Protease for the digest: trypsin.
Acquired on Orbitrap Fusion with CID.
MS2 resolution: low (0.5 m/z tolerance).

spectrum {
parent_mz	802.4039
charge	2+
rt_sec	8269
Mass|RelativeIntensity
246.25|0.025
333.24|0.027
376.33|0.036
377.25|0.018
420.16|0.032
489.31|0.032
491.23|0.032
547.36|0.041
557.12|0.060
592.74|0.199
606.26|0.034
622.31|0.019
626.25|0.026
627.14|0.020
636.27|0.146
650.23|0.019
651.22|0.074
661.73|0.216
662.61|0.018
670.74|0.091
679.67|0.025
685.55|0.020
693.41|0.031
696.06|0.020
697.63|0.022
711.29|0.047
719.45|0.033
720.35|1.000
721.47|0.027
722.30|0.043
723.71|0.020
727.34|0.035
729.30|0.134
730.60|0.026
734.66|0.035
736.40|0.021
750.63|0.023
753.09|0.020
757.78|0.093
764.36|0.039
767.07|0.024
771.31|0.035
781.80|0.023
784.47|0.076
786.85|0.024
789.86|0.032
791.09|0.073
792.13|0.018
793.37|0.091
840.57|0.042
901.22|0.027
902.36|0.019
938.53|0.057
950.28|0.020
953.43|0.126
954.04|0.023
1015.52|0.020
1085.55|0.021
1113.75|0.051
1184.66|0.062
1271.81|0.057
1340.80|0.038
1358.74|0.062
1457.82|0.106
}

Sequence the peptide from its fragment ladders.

The precursor, m/z 802.4039 with charge state 2+, has neutral mass 1602.793 Da.

Here is the y series, read from the C-terminus and starting from water plus a proton (19.018):
y2 246.25: +227.23 = a gap (could be A + R, or L/I + N, or Q + V, in either order)
y3 333.24: +86.99 = S
y4 420.16: +86.92 = S
y5 491.23: +71.07 = A
y6 651.22: +159.99 = C(+57.02)
y7 764.36: +113.14 = L/I
MH+ minus the last y ion: 839.44 = a stretch of undetermined residues

We read the b series from the N-terminus, starting from a proton (1.007):
b 606.26: +605.25 = a stretch of undetermined residues
b 693.41: +87.15 = S
b 840.57: +147.16 = F
b 953.43: +112.86 = L/I
b 1113.75: +160.32 = C(+57.02)
b 1271.81: +158.06 = a gap (could be A + S, or G + T, in either order)
b 1358.74: +86.93 = S
b 1457.82: +99.08 = V
Subtract the last b ion from the whole peptide (MH+, less water): 127.97 = Q

Combined: {605.25}SFLC(+57.02)ASSVQ. These steps give only the mass of each gap. Mass does not tell L from I, so L stands for either.

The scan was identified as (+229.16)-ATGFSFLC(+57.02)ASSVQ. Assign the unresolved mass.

- (+229.16)-ATGF: calculated 605.338, observed 605.25
The whole peptide comes to 1602.791 Da, against 1602.793 measured.

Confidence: high
Fragment matches: 246.25 [y2]; 333.24 [y3]; 420.16 [y4]; 491.23 [y5]; 606.26 [b4]; 651.22 [y6]; 693.41 [b5]; 764.36 [y7]; 793.37 [parent-18^2]; 840.57 [b6]; 953.43 [b7]; 1113.75 [b8]; 1271.81 [b10]; 1340.80 [b11-18]; 1358.74 [b11]; 1457.82 [b12]